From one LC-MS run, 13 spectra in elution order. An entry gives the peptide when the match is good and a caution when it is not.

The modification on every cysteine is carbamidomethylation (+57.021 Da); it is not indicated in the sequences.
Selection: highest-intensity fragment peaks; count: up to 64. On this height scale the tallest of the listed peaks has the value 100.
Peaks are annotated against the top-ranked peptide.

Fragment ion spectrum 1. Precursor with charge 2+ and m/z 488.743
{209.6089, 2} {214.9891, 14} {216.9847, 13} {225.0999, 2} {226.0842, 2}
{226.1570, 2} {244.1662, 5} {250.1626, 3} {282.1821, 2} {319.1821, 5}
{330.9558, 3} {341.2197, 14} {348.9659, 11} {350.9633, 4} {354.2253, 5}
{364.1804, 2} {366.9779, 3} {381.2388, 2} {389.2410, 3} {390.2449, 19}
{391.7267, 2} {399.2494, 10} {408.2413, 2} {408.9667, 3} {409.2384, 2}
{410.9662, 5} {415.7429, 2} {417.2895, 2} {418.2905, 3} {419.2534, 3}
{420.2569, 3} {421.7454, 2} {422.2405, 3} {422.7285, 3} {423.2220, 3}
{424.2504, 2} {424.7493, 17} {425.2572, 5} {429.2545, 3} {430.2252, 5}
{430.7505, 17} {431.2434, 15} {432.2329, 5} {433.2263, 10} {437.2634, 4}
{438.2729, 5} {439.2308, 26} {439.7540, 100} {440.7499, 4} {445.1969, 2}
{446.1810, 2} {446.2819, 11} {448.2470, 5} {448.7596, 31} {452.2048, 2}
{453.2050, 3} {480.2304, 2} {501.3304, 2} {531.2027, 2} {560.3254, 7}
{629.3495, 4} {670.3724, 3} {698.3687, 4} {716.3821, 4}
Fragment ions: 439.7540 (prec-H3PO4++) | 446.2819 (y4+) | 433.2263 (b4-H3PO4+) | 560.3254 (y5+) | 319.1821 (b3-H3PO4+) | 716.3821 (y7-H3PO4+) | 629.3495 (y6-H3PO4+) | 698.3687 (b7-H3PO4+) | 429.2545 (y4-NH3+) | 250.1626 (b2+) | 480.2304 (prec-NH3++) | 531.2027 (b4+)
Call: R[Label:13C(6)]SS[Phospho]NPPAR[Label:13C(6)] (0.85); or R[Label:13C(6)]S[Phospho]SNPPAR[Label:13C(6)] (0.05)
Positional isomers that this scan does not fully resolve.
Calculated mass: 975.4690 Da; Share of listed intensity explained: 33%; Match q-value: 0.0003; Protein match: Eukaryotic translation initiation factor 4B (EIF4B, P23588); Organism: Homo sapiens

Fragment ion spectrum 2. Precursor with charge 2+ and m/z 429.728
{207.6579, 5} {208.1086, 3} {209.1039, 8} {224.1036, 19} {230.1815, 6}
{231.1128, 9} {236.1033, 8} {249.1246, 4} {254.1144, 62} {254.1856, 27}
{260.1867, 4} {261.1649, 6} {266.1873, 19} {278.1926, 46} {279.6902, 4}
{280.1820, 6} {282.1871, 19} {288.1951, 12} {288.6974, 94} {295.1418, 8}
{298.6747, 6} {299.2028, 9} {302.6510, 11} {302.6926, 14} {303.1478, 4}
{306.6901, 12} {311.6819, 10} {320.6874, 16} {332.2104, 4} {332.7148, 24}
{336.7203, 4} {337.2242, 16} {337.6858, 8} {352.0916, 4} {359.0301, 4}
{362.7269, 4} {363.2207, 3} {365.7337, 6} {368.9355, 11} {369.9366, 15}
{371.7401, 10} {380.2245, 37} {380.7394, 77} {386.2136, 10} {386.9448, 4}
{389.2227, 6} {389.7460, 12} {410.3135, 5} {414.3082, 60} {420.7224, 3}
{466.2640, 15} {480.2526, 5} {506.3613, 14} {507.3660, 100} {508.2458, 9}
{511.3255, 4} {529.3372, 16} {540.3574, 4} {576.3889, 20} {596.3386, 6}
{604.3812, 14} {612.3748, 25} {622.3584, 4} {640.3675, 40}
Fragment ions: 507.3660 (y4+) | 288.6974 (y5-H3PO4++) | 380.7394 (prec-H3PO4++) | 254.1144 (b3-H3PO4+) | 278.1926 (y2+) | 254.1856 (y4++) | 576.3889 (y5-H3PO4+) | 337.2242 (y6-H3PO4++) | 386.2136 (y6++) | 337.6858 (y5++) | 230.1815 (internal-PK[Label:2H(4)]) | 261.1649 (y2-NH3+) | 410.3135 (y3+) | 352.0916 (b3+) | 420.7224 (prec-H2O++)
Call: SPS[Phospho]PK[Label:2H(4)]PR[Label:13C(6)] (0.85)
Calculated mass: 857.4406 Da; Share of listed intensity explained: 46%; Protein match: Serine/arginine repetitive matrix protein 2 (SRRM2, Q9UQ35); Organism: Homo sapiens

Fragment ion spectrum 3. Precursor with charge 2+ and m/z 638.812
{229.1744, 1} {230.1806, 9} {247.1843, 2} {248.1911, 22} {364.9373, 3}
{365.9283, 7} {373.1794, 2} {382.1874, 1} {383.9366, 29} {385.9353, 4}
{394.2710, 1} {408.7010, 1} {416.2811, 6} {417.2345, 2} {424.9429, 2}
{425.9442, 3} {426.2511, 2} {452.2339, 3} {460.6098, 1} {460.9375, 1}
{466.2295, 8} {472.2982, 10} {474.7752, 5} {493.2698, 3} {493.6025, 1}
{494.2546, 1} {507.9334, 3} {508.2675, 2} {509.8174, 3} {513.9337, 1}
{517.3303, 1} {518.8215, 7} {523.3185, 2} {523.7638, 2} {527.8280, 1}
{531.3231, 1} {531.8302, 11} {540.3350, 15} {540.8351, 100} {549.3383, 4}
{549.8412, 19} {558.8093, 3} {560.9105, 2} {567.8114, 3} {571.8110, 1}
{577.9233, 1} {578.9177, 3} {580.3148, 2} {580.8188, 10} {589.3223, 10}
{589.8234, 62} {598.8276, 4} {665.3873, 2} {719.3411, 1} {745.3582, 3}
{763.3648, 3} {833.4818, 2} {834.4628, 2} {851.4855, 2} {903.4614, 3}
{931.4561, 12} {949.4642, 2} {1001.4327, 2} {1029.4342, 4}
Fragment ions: 589.8234 (prec-H3PO4++) | 248.1911 (y2+) | 931.4561 (b8-H3PO4+) | 230.1806 (y2-H2O+) | 466.2295 (b8-H3PO4++) | 416.2811 (y4+) | 1029.4342 (b8+) | 763.3648 (b6-H3PO4+) | 1001.4327 (a8+) | 517.3303 (y5+) | 382.1874 (b6-H3PO4++) | 394.2710 (b3-H3PO4+)
Call: R[Label:13C(6)]S[Phospho]R[Label:13C(6)]S[Phospho]TTPAPK[Label:2H(4)] (0.35); or R[Label:13C(6)]S[Phospho]R[Label:13C(6)]ST[Phospho]TPAPK[Label:2H(4)] (0.15); or R[Label:13C(6)]S[Phospho]R[Label:13C(6)]STT[Phospho]PAPK[Label:2H(4)] (0.10)
Positional isomers that this scan does not fully resolve.

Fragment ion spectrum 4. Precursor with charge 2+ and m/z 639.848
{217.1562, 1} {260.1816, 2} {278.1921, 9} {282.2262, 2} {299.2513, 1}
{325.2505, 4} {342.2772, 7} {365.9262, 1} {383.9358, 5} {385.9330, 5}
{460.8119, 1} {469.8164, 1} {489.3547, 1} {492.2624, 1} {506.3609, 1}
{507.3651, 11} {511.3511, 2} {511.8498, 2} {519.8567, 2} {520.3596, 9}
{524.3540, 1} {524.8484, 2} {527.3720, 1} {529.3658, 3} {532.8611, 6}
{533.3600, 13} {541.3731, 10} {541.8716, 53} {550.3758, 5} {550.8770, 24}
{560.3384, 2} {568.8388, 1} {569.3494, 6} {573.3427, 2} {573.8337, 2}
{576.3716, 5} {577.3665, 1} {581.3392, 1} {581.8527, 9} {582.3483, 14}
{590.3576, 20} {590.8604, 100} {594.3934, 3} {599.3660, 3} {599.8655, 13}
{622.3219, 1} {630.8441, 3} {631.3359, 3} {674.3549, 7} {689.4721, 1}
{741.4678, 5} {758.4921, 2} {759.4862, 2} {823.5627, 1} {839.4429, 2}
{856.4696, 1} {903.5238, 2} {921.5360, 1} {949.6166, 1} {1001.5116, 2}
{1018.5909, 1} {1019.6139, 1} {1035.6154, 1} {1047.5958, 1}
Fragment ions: 590.8604 (prec-H3PO4++) | 507.3651 (y4+) | 278.1921 (y2+) | 325.2505 (b2+) | 630.8441 (prec-H2O++) | 631.3359 (prec-NH3++) | 903.5238 (b7-H3PO4+) | 260.1816 (y2-H2O+) | 1001.5116 (b7+) | 1018.5909 (y8-H3PO4+) | 856.4696 (y7-H3PO4+) | 689.4721 (y6-H3PO4+) | 489.3547 (y4-H2O+)
Call: R[Label:13C(6)]R[Label:13C(6)]S[Phospho]LS[Phospho]PK[Label:2H(4)]PR[Label:13C(6)] (0.90)
Calculated mass: 1277.6807 Da; Share of listed intensity explained: 35%; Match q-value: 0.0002; Protein match: Serine/threonine-protein kinase PRP4 homolog (PRP4K, Q13523); Organism: Homo sapiens

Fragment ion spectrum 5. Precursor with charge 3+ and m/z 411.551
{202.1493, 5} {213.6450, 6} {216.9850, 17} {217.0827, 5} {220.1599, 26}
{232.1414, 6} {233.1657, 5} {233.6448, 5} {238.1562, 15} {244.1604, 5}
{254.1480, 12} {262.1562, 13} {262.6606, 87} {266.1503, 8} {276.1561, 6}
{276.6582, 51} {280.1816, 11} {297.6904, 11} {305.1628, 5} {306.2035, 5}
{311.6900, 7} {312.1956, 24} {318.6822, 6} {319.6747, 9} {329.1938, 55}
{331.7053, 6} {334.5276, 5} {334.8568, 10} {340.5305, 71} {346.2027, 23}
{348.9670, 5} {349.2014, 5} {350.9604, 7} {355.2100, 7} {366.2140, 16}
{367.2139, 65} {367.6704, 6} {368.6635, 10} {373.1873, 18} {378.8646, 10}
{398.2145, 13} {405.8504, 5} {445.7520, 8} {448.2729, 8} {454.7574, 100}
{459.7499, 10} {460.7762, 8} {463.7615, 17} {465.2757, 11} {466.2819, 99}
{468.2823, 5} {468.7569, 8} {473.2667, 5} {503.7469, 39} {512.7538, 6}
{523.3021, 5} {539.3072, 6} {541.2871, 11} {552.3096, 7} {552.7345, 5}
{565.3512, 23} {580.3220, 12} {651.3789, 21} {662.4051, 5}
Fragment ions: 466.2819 (y4+) | 367.2139 (y3+) | 220.1599 (b2+) | 565.3512 (y5+) | 366.2140 (y7-H3PO4++) | 280.1816 (y2+) | 448.2729 (y4-H2O+) | 331.7053 (y6++) | 473.2667 (b5-H3PO4+) | 662.4051 (y6+) | 202.1493 (b2-H2O+) | 233.6448 (y4++) | 349.2014 (y3-H2O+)
Call: SK[Label:2H(4)]PSS[Phospho]PVVSEK[Label:2H(4)] (0.90); or SK[Label:2H(4)]PS[Phospho]SPVVSEK[Label:2H(4)] (0.05)
Positional isomers that this scan does not fully resolve.
Calculated mass: 1231.6301 Da; Share of listed intensity explained: 25%; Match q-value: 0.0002; Protein match: SAM and SH3 domain-containing protein 3 (SASH3, O75995); Organism: Homo sapiens

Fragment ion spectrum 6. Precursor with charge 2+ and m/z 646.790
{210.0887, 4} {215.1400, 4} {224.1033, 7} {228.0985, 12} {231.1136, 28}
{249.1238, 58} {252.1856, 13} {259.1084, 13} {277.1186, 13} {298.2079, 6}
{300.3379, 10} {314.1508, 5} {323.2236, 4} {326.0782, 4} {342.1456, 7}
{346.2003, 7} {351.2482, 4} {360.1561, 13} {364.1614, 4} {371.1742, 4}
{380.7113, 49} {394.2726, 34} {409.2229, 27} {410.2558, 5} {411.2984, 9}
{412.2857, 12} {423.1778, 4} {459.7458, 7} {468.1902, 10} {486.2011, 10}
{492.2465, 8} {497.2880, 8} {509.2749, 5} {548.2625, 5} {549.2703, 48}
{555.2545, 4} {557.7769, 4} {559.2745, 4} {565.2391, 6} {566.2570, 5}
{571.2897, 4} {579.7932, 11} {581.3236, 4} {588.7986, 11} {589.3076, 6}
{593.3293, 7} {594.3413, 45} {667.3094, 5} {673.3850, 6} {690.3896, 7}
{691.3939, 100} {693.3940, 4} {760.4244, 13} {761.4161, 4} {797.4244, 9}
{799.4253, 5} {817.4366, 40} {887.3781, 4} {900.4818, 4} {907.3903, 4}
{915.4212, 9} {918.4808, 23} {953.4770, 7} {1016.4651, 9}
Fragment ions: 691.3939 (y7+) | 249.1238 (a2+) | 380.7113 (y8-H3PO4++) | 594.3413 (y6+) | 817.4366 (y9-H3PO4+) | 409.2229 (y9-H3PO4++) | 918.4808 (y10-H3PO4+) | 252.1856 (y2+) | 360.1561 (b3-H2O+) | 277.1186 (b2+) | 259.1084 (b2-H2O+) | 915.4212 (y9+) | 1016.4651 (y10+) | 497.2880 (y5+) | 459.7458 (y10-H3PO4++) | 346.2003 (y7++) | 673.3850 (y7-H2O+) | 410.2558 (y4+) | 323.2236 (y3+) | 326.0782 (internal-TGS[Phospho])
Call: EFTGS[Phospho]PPSSATK[Label:2H(4)] (0.99)
Calculated mass: 1291.5635 Da; Share of listed intensity explained: 55%; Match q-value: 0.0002; Protein match: TBC1 domain family member 5 (TBC1D5, Q92609); Organism: Homo sapiens

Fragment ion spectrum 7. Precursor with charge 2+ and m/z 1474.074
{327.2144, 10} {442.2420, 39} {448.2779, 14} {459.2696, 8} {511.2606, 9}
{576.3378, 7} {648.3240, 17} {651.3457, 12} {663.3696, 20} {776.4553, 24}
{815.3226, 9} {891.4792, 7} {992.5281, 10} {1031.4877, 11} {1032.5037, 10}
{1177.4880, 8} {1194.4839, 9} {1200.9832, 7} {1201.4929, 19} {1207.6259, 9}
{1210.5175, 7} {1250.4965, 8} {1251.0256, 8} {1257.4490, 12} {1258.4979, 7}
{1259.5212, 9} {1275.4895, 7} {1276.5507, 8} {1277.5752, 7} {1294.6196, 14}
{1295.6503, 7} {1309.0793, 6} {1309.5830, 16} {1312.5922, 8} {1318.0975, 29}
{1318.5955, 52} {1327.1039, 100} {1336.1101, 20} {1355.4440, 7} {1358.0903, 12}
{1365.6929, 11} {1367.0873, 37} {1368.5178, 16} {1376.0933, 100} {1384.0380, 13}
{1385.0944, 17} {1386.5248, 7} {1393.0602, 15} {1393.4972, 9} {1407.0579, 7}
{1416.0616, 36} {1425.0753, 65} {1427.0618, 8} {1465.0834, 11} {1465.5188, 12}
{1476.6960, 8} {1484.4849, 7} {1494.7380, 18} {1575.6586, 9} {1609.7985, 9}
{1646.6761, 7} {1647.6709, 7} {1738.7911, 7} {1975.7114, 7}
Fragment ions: 1425.0753 (prec-H3PO4++) | 442.2420 (b4+) | 776.4553 (y7+) | 663.3696 (y6+) | 1494.7380 (y14+) | 648.3240 (b6-H3PO4+) | 448.2779 (y4+) | 1465.0834 (prec-H2O++) | 1365.6929 (y13+) | 327.2144 (b3+) | 992.5281 (y9+) | 1207.6259 (y11+) | 511.2606 (b5-H3PO4+) | 815.3226 (b7-H3PO4+) | 891.4792 (y8+) | 1355.4440 (b11-H3PO4+) | 1484.4849 (b12-H3PO4+) | 1738.7911 (y16+) | 576.3378 (y5+)
Call: GLRDS[Phospho]HS[Phospho]S[Phospho]EEDEASSQTDLSQTISK (0.98)
Calculated mass: 2946.1206 Da; Share of listed intensity explained: 29%; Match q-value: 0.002; Protein match: Torsin-1A-interacting protein 1 (TOR1AIP1, Q5JTV8); Organism: Homo sapiens

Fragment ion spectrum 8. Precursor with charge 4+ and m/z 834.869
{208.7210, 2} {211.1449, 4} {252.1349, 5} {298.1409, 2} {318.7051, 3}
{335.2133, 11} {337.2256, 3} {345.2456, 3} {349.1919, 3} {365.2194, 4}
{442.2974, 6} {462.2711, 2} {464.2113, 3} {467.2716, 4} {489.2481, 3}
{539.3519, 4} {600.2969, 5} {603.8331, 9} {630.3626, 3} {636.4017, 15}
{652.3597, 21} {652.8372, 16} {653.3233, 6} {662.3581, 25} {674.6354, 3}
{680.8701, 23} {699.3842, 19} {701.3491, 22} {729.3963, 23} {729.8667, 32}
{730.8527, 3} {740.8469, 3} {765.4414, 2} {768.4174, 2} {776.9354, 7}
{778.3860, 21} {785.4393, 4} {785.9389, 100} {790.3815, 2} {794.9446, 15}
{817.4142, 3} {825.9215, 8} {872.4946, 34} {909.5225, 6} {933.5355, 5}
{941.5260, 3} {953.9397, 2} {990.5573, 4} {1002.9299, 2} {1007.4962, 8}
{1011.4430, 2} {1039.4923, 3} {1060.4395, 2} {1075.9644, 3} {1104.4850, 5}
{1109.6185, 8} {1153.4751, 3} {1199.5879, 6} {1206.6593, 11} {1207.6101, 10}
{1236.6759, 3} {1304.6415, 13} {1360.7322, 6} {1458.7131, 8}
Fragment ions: 636.4017 (y6+) | 442.2974 (y4+) | 1199.5879 (b10+) | 600.2969 (b10++) | 933.5355 (y9+) | 467.2716 (y9++) | 990.5573 (y10+) | 539.3519 (y5+) | 1153.4751 (b20-H3PO4++) | 318.7051 (y6++) | 730.8527 (y14-H2O++) | 740.8469 (b13-H3PO4++) | 349.1919 (b3+) | 345.2456 (y3+) | 790.3815 (b7-NH3+) | 1060.4395 (b18-H3PO4++) | 1002.9299 (b17-H3PO4++) | 765.4414 (y7+)
Call: R[Label:13C(6)]ADDFPVR[Label:13C(6)]DDPS[Phospho]DVT[Phospho]DEDEGPAEPPPPPK[Label:2H(4)] (0.90)
Calculated mass: 3335.4249 Da; Share of listed intensity explained: 12%; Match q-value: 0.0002; Protein match: Rab-like protein 6 (RABL6, Q3YEC7); Organism: Homo sapiens

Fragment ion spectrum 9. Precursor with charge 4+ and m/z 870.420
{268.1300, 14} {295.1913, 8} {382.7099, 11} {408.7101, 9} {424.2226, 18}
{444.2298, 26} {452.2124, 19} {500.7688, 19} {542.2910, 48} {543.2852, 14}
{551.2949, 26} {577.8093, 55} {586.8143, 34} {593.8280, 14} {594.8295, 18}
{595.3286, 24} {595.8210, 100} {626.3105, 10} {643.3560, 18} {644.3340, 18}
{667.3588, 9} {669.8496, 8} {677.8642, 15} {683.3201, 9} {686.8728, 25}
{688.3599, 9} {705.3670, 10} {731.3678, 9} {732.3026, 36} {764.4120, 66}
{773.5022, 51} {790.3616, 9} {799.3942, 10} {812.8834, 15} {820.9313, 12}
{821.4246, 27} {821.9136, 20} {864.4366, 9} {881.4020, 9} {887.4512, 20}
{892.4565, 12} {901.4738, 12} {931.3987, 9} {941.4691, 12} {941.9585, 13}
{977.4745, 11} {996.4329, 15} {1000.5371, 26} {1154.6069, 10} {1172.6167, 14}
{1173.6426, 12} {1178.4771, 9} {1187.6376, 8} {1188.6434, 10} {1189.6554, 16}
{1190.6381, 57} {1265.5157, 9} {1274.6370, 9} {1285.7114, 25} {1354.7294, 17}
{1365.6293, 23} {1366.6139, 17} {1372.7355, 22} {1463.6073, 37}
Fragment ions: 764.4120 (y8+) | 577.8093 (b11-H2O++) | 542.2910 (b10-H2O++) | 1463.6073 (y14+) | 732.3026 (y14++) | 586.8143 (b11++) | 551.2949 (b10++) | 444.2298 (b8++) | 1000.5371 (b9+) | 686.8728 (b13++) | 1285.7114 (b12+) | 1365.6293 (y14-H3PO4+) | 1372.7355 (b13+) | 887.4512 (b8+) | 500.7688 (b9++) | 643.3560 (b12++) | 1354.7294 (b13-H2O+) | 677.8642 (b13-H2O++) | 996.4329 (y20-H2O++) | 1172.6167 (b11+) | 820.9313 (b16-NH3++) | 892.4565 (b18-H2O++) | 901.4738 (b18++) | 382.7099 (y8++) | 799.3942 (b7-NH3+) | 1154.6069 (b11-H2O+) | 864.4366 (b17-NH3++) | 667.3588 (y7+) | 1274.6370 (b25++) | 688.3599 (b6+) | 1265.5157 (y12+) | 683.3201 (y14-H3PO4++) | 1178.4771 (y11+) | 408.7101 (b7++) | 295.1913 (y3+)
Call: AQHLHTQALTALSPSTSGLTPTSSCS[Phospho]PPSSTSGK[Label:2H(4)] (0.85)
Calculated mass: 3477.6385 Da; Share of listed intensity explained: 55%; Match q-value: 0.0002; Protein match: Microtubule-associated serine/threonine-protein kinase 2 (MAST2, Q6P0Q8); Organism: Homo sapiens

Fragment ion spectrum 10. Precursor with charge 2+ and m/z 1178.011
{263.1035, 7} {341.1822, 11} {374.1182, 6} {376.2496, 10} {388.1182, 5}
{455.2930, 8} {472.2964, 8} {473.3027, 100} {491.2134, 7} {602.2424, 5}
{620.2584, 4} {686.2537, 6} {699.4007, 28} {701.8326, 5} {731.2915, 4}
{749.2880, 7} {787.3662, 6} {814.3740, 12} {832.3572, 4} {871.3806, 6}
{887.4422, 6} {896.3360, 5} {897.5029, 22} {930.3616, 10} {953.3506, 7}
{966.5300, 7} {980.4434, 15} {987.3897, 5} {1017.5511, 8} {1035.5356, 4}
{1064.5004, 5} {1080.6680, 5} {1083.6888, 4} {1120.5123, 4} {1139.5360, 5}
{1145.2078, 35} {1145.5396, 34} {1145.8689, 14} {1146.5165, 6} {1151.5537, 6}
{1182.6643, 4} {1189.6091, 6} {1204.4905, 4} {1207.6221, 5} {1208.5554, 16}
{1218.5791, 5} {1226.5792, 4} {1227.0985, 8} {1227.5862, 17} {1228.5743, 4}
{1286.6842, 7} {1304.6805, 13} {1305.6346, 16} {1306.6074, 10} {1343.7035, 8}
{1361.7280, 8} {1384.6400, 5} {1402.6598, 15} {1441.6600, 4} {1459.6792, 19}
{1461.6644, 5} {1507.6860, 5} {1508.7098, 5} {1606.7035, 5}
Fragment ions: 473.3027 (y4+) | 699.4007 (y6+) | 897.5029 (y8+) | 1459.6792 (y14+) | 1208.5554 (y11+) | 1402.6598 (y13+) | 1304.6805 (y13-H3PO4+) | 376.2496 (y3+) | 455.2930 (y4-H2O+) | 491.2134 (b4+) | 263.1035 (b2+) | 966.5300 (y9-H3PO4+) | 953.3506 (b8+) | 374.1182 (internal-DEE) | 1064.5004 (y9+) | 1606.7035 (y15+) | 701.8326 (y13++) | 896.3360 (b7+) | 1207.6221 (y12-H3PO4+) | 1384.6400 (y13-H2O+) | 602.2424 (b5-H2O+) | 1441.6600 (y14-H2O+) | 1204.4905 (b11+) | 620.2584 (b5+) | 731.2915 (b6-H2O+)
Call: FDLDEEM[Oxidation]GPPGSS[Phospho]PTPEPPQK[Label:2H(4)] (0.98)
Calculated mass: 2353.9963 Da; Share of listed intensity explained: 48%; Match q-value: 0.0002; Protein match: Endonuclease 8-like 2 (NEIL2, Q969S2); Organism: Homo sapiens

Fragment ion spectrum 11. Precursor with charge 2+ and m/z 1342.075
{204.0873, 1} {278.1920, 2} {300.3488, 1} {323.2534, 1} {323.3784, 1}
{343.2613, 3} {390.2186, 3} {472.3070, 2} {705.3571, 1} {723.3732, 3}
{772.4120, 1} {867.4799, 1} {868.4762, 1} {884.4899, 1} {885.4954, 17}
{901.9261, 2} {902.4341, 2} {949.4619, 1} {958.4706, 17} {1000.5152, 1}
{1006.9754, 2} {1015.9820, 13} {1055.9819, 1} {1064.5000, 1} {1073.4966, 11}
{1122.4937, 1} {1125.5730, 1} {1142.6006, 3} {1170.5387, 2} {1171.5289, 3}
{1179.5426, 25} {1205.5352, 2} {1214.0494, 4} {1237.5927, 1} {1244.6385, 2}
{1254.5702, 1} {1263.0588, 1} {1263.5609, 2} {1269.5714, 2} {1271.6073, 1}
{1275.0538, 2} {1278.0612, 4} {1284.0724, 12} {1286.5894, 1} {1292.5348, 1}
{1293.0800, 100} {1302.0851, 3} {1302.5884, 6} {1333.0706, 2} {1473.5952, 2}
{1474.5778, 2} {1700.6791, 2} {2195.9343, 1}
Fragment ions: 1293.0800 (prec-H3PO4++) | 723.3732 (y6+) | 390.2186 (b4-H3PO4+) | 1333.0706 (prec-H2O++) | 705.3571 (y6-H2O+) | 2195.9343 (y20+)
Call: R[Label:13C(6)]SAS[Phospho]PDDDLGSSNWEAADLGNEER[Label:13C(6)] (0.45); or R[Label:13C(6)]S[Phospho]ASPDDDLGSSNWEAADLGNEER[Label:13C(6)] (0.10)
Positional isomers that this scan does not fully resolve.

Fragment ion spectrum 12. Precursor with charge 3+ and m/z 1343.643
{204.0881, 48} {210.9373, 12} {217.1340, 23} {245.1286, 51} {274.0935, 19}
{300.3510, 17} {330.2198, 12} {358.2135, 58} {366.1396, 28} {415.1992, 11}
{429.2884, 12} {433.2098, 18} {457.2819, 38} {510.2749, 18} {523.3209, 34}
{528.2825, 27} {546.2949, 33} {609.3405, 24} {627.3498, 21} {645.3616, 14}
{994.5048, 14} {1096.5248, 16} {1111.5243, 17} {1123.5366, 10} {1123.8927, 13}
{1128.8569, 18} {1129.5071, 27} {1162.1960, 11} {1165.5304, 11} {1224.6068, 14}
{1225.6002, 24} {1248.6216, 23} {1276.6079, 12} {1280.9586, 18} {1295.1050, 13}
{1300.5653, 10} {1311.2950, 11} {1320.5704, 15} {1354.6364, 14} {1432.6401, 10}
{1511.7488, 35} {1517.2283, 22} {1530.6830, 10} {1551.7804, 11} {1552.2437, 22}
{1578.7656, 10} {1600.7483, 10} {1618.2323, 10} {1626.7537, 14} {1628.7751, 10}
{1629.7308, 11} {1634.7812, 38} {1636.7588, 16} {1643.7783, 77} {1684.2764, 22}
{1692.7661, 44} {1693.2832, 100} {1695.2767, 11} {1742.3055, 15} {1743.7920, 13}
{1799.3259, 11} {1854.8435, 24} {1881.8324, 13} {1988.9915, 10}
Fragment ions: 1643.7783 (y30-H3PO4++) | 358.2135 (internal-PFI) | 1692.7661 (y30++) | 457.2819 (internal-PFIV) | 1511.7488 (y14+) | 523.3209 (y4+) | 546.2949 (b5+) | 528.2825 (b5-H2O+) | 1225.6002 (b12-H3PO4+) | 1854.8435 (y17+) | 1684.2764 (y30-NH3++) | 1517.2283 (y27++) | 627.3498 (b6-H2O+) | 433.2098 (b4+) | 1111.5243 (y10+) | 1742.3055 (y31++) | 1224.6068 (y11+) | 645.3616 (b6+) | 1626.7537 (y15+) | 415.1992 (b4-H2O+) | 1600.7483 (y28++)
Call: STPFIVPSS[Phospho]PTEQEGR[Label:13C(6)]QDK[Label:2H(4)]PMDTSVLSEEGGEPFQK[Label:2H(4)] (0.80)

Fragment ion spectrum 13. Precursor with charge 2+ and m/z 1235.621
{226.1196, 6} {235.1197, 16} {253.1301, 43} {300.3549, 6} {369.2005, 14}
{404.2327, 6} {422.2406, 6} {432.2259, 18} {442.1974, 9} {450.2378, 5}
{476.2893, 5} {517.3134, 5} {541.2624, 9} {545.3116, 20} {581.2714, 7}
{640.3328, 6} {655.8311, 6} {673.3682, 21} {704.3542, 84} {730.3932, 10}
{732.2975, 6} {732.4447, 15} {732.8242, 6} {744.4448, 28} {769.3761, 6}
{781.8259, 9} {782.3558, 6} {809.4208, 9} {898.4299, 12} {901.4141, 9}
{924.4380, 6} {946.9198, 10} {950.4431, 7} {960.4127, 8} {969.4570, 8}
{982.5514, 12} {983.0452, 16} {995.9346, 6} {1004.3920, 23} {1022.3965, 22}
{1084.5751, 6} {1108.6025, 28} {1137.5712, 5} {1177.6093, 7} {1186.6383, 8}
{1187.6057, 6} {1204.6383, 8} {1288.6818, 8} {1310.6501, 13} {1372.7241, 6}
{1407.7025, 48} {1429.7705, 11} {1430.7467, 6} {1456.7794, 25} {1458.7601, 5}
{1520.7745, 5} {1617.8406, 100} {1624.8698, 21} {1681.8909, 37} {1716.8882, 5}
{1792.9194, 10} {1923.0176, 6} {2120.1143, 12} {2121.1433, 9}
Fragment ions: 253.1301 (y2+) | 1681.8909 (y17+) | 1108.6025 (y22++) | 1456.7794 (y14+) | 1624.8698 (y16+) | 235.1197 (y2-H2O+) | 732.4447 (y7+) | 2120.1143 (b22-H3PO4+) | 946.9198 (b19++) | 1792.9194 (y18-NH3+) | 1186.6383 (prec-H3PO4++) | 1288.6818 (y12+) | 226.1196 (internal-GPA) | 1084.5751 (y10+) | 1923.0176 (y19+) | 450.2378 (b5-H3PO4+)
Call: S[Phospho]SPPVLQGPAPAGFSQHPGLLVPH (0.65); or SS[Phospho]PPVLQGPAPAGFSQHPGLLVPH (0.25)
Positional isomers that this scan does not fully resolve.
Protein match: Protein transport protein Sec16A (SEC16A, O15027); Organism: Homo sapiens

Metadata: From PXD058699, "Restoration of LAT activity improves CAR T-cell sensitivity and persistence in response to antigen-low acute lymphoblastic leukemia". Organism: Homo sapiens. Experimental condition: strain: Jurkat (CD22BBz CAR clone) co-incubated with NALM6; material: cells; time: 15 min co-incubation; extract: phosphopeptides (TiO2 and Fe-NTA enrichment); fraction: high pH fraction 11. The sample was digested using trypsin. Spectra from Q Exactive HF-X, fragmentation method HCD.